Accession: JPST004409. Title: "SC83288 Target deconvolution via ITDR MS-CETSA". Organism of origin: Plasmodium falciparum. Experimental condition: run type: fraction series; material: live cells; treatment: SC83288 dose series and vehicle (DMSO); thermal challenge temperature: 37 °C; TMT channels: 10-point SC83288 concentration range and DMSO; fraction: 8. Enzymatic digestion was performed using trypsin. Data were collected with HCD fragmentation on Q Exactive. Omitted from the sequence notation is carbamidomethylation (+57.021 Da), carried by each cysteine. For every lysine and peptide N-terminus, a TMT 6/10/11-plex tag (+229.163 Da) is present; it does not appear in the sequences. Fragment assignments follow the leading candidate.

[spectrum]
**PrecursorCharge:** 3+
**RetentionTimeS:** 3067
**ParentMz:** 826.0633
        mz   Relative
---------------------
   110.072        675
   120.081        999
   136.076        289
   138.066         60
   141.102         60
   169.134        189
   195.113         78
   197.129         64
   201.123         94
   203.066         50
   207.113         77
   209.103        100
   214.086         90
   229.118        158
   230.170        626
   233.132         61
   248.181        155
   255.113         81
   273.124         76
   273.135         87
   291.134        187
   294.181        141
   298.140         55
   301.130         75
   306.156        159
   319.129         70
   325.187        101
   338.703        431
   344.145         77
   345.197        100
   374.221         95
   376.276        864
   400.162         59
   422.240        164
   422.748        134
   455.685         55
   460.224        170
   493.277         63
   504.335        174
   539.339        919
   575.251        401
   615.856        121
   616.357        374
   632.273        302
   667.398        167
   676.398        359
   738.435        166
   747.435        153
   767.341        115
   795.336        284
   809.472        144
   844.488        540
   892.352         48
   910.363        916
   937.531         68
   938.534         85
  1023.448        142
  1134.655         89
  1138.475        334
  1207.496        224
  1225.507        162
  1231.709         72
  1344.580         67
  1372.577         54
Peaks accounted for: 110.072 (immonium H); 120.081 (immonium F); 136.076 (immonium Y); 201.123 (int(DL-28)); 203.066 (int(DS)); 209.103 (int(AH)); 229.118 (int(DL)); 230.170 (whole tag); 273.135 (int(HY-28)); 301.130 (int(HY)); 306.156 (int(PAH)); 338.703 (y3^2); 344.145 (int(DLD)); 345.197 (b1); 374.221 (y4^2); 376.276 (y1); 422.748 (y5^2); 460.224 (b2); 539.339 (y2); 575.251 (b3); 632.273 (b4); 676.398 (y3); 747.435 (y4); 767.341 (a5); 795.336 (b5); 844.488 (y5); 892.352 (b6-18); 910.363 (b6); 1023.448 (b7); 1138.475 (b8); 1207.496 (b9-18); 1225.507 (b9); 1344.580 (a10); 1372.577 (b10)
Top hit: DDDGYDLDSFM[+15.9949]IPAHYK
Estimated confidence: very strong, 99%
Not ruled out: none
Modified residues: oxidation on M11 | Molecular formula: C105[13C]8H164N22[15N]2O36S | Monoisotopic mass: 2475.1670 Da | Precursor mass error: +0.4 ppm | Intensity explained: 75% | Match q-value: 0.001 | Source protein: Hypoxanthine phosphoribosyltransferase (PF3D7_1012400, Q8IJS1) | Observed mass: 2475.168 Da